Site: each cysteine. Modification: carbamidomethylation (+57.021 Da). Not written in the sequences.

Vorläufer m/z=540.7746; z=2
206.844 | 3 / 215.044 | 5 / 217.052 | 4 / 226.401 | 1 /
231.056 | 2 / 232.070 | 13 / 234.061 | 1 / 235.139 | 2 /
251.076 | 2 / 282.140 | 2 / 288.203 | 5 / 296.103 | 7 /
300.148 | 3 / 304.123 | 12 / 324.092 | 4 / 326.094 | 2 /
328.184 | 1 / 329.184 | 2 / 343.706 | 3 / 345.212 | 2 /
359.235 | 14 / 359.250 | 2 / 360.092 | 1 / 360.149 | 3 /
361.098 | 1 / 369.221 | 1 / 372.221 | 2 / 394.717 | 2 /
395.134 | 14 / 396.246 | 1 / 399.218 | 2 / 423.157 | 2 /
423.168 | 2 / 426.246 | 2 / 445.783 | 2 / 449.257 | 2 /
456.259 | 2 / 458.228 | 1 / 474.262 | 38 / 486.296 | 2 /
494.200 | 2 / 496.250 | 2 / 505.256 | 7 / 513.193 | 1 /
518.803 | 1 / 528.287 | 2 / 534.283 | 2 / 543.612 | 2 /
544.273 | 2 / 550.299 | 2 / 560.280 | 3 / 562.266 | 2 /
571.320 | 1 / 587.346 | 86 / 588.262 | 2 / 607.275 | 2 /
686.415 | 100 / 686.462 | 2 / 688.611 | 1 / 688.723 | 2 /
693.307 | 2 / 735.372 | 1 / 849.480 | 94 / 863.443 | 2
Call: ACYVLDAIR
Est. probability: 99%
Modified residues: only the fixed ones | Elemental formula: C47H77N13O14S | Calculated mass: 1079.5434 Da | Matched intensity: 78% | Cleavages seen: 7 of 8 | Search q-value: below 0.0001 | Neutral mass: 1079.535 Da
Fragment matches: 288.203: y2, 359.235: y3, 474.262: y4, 587.346: y5, 686.415: y6, 343.706: y6^2, 849.480: y7, 505.256: y8^2, 232.070: b2, 395.134: b3, 494.200: b4, 607.275: b5, 456.259: y4-H2O, 496.250: y8-H2O^2, 328.184: VLD internal, 399.218: VLDA internal, 423.168: CYV internal

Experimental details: The proteins underwent trypsin digestion.